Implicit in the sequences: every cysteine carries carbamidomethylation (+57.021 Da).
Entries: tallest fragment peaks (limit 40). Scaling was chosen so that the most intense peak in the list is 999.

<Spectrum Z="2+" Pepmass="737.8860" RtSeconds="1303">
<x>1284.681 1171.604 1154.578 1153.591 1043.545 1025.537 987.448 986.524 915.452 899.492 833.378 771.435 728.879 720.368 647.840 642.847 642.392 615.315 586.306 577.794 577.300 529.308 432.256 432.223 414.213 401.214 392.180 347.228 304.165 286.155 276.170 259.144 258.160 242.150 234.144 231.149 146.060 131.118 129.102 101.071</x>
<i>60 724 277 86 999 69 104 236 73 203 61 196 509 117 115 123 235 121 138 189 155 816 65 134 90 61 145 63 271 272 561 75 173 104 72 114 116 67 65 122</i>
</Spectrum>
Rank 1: W(+3.99)LQGSQELPREK
Confidence: 90%
Modifications: oxidation to kynurenine on W1
Elemental formula: C64H103N19O21
Calculated mass: 1473.7576 Da
Precursor error: -0.1 ppm
Backbone bonds with an ion: 9 of 11
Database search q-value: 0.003
Observed mass: 1473.757 Da
Fragment annotation: y3 +REK at 432.256; y4 +P at 529.308; y5 +L at 642.392; y6 +E at 771.435; y7 +Q at 899.492; y8 +S at 986.524; y9 +G at 1043.545; y10 +Q at 1171.604; y10++ at 586.306; y11 +L at 1284.681; y11++ at 642.847; b2 +W(+3.99)L at 304.165; b3 +Q at 432.223; b7 at 833.378; y1-H2O at 129.102; y9-H2O at 1025.537; y10-H2O at 1153.591; y10-NH3 at 1154.578; y10-H2O++ at 577.300; y10-NH3++ at 577.794; b2-H2O at 286.155; b3-H2O at 414.213; a2 at 276.170; precursor-H2O++ at 728.879; internal LQ at 242.150; immonium Q at 101.071

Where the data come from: The sample comes from Homo sapiens. Experimental condition: material: right atrium biopsy; clinical group: mitral valve regurgitation; fraction: 1. enzyme=trypsin. MS/MS on Q Exactive, fragmentation by HCD.